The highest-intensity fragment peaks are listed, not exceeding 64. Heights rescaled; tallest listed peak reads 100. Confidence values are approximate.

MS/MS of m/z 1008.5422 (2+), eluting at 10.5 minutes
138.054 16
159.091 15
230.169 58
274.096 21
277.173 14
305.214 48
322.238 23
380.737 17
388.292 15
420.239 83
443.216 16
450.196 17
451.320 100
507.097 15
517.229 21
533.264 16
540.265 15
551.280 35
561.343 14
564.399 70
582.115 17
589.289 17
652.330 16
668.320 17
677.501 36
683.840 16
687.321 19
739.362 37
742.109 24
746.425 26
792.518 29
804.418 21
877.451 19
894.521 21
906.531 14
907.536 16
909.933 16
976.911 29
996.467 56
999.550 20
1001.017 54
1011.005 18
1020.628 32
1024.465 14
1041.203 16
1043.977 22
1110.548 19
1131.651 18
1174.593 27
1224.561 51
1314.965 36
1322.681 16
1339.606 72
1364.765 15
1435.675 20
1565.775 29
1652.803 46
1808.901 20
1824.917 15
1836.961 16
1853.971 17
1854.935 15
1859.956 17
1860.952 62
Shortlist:
1. (+304.21)-DMTSEQLDDILK(+304.21)	99%
Modifications: a TMTpro tag on the N-terminus and a TMTpro tag on K12; Share of listed intensity explained: 45%; Backbone bonds with an ion: 10 of 11; Organism: Homo sapiens; Neutral mass: 2015.070 Da; Residues the ladder does not order: E5-Q6
Ion assignments: 305.214 -> tag ion; 420.239 -> b1; 451.320 -> y1; 533.264 -> b2-H2O; 551.280 -> b2; 564.399 -> y2; 652.330 -> b3; 677.501 -> y3; 739.362 -> b4; 792.518 -> y4; 907.536 -> y5; 996.467 -> b6; 999.550 -> p-H2O(2+); 1020.628 -> y6; 1131.651 -> y7-NH3; 1224.561 -> b8; 1339.606 -> b9; 1364.765 -> y9; 1435.675 -> b10-NH3; 1565.775 -> b11

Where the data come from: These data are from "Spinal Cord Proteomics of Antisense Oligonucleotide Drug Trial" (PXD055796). Sample organism: Homo sapiens. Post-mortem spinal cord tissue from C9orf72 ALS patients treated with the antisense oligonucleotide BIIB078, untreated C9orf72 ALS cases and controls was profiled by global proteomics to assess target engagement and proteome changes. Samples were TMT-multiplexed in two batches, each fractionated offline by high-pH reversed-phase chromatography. Conditions of this sample: run type: fraction series; material: spinal cord tissue; extract: high-pH reversed-phase peptide fraction; fraction: 57. Proteins were digested with trypsin. Recorded with HCD fragmentation (instrument: Orbitrap Astral).